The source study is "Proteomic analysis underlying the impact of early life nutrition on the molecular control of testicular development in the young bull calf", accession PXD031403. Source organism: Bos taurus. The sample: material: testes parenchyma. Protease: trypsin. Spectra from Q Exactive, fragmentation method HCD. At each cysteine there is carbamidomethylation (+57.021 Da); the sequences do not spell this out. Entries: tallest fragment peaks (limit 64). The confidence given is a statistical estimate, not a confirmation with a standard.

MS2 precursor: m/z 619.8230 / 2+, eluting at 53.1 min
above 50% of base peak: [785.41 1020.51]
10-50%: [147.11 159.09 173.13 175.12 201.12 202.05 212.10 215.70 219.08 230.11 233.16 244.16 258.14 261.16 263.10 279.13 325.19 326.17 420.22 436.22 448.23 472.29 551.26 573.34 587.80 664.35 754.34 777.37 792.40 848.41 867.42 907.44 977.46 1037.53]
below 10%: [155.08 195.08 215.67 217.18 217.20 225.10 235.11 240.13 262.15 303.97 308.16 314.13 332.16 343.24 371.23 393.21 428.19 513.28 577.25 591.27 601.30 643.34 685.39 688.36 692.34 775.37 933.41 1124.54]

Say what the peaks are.
175.12 [y1 +R], 262.15 [y2 +S], 472.29 [y4 +PI], 573.34 [y5 +T], 688.36 [y6 +D], 785.41 [y7 +P], 393.21 [y7^2], 326.17 [b3 +[Gln->pyro-Glu]-QLT], 308.16 [b3-H2O], 436.22 [b4-H2O], 314.13 [internal PDT]

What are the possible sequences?
[Gln->pyro-Glu]-QLTQPDTPISR
Match probability: 99%
Alternative assignments: none in contention
Probable second peptide in the scan: AM[Oxidation]LDQLMGTSR, charge 2, m/z 619.80; its peaks: 219.08 [b2], 332.16 [b3], 420.22 [y4], 551.26 [y5], 664.35 [y6], 792.40 [y7], 1020.51 [y9]